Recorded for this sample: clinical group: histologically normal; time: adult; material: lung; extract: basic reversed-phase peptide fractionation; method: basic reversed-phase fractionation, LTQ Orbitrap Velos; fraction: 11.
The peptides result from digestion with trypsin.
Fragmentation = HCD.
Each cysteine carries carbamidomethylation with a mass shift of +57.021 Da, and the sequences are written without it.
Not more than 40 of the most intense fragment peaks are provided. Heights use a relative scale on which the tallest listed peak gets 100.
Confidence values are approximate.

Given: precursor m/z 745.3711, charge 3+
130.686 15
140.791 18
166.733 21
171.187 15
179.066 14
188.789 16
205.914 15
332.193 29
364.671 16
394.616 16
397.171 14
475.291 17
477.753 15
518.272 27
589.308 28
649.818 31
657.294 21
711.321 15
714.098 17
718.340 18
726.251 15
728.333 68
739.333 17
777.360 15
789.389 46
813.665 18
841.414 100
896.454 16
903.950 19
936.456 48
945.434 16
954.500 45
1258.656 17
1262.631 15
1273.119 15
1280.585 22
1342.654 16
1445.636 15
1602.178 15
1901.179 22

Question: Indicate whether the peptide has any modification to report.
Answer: Yes, record carbamylation on the N-terminus.

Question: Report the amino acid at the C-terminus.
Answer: Lysine [K].

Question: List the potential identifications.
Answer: (+43.01)-RQEEAALLSQEFAEAWGQK
Match probability: 99%

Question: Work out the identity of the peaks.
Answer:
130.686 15 ?
140.791 18 ?
166.733 21 ?
171.187 15 ?
179.066 14 ?
188.789 16 ?
205.914 15 ?
332.193 29 y3
364.671 16 b6++
394.616 16 ?
397.171 14 ?
475.291 17 ?
477.753 15 b8++
518.272 27 y4
589.308 28 y5
649.818 31 b11++
657.294 21 b5
711.321 15 ?
714.098 17 ?
718.340 18 ?
726.251 15 ?
728.333 68 b6
739.333 17 ?
777.360 15 ?
789.389 46 y7
813.665 18 ?
841.414 100 b7
896.454 16 ?
903.950 19 ?
936.456 48 y8
945.434 16 ?
954.500 45 b8
1258.656 17 ?
1262.631 15 ?
1273.119 15 ?
1280.585 22 y11
1342.654 16 ?
1445.636 15 ?
1602.178 15 ?
1901.179 22 ?

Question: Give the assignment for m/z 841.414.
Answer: m/z 841.414 is labelled b7, which refers to the first 7 residues (RQEEAAL), charge 1+.

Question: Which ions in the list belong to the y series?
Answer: y3, y4, y5, y7, y8 and y11.

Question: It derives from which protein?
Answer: Angiotensin-converting enzyme (ACE, P12821), residues 82 to 100.